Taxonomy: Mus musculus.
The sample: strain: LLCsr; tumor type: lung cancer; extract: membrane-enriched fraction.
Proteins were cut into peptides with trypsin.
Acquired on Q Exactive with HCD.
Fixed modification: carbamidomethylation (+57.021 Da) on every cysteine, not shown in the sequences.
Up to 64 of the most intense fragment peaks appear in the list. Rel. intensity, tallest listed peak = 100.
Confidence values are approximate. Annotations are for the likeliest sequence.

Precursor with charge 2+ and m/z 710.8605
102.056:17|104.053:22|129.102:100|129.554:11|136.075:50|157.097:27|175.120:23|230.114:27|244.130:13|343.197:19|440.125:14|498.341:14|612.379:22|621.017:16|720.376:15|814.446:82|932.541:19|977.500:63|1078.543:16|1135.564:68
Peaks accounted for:
175.120 y1 +R
498.341 y4 +PII
612.379 y5 +N
814.446 y7 +SD
977.500 y8 +Y
1078.543 y9 +T
1135.564 y10 +G
157.097 b2 +GV
129.102 a2
102.056 imm(E)
136.075 imm(Y)
Peptide candidates:
- GVEGTYSDNPIIR (prob. 0.99)
Modifications: none
Intensity explained: 75%
Species: Mus musculus
Stretches of unproven order: G1-V2, S7-D8, P10-I12